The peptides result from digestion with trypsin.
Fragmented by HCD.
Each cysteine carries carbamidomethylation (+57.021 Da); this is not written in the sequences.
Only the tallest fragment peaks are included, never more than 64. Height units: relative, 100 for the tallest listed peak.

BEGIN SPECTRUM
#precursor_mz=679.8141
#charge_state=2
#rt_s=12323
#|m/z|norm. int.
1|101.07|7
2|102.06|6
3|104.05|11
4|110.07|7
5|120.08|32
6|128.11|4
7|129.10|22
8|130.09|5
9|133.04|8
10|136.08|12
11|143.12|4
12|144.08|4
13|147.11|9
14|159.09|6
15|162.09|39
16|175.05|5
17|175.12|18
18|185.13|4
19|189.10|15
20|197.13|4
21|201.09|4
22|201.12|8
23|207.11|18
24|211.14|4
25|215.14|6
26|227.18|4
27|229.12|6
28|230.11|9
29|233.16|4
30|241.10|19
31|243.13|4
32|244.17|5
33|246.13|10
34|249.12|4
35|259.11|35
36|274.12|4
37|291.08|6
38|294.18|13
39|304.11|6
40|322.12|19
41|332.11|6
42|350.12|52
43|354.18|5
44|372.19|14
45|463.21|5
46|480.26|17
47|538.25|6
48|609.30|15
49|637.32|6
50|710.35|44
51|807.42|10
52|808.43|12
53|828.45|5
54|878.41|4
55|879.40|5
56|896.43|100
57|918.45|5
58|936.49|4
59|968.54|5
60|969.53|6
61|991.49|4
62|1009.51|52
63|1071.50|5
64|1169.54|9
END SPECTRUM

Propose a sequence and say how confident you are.
- [+42.0106]-FCIWTESAFR (0.99)

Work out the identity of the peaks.
immonium E: 102.06
immonium F: 120.08
immonium C(cam): 133.04
immonium W: 159.09
a1: 162.09
y1: 175.12
internal-CI-CO: 246.13
internal-CI: 274.12
a2: 322.12
b2-H2O: 332.11
b2: 350.12
b3: 463.21
y4: 480.26
y5: 609.30
y6: 710.35
y7-H2O: 878.41
y7-NH3: 879.40
y7: 896.43
y8-H2O: 991.49
y8: 1009.51
y9: 1169.54

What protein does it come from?
Large ribosomal subunit protein uL4 (RPL4, P36578), residues 249 to 258.

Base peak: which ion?
Ion: y7. m/z: 896.43. Corresponds to the last 7 residues (WTESAFR), charge 1+.

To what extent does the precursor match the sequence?
The expected m/z is 679.8135, making the error +0.8 ppm.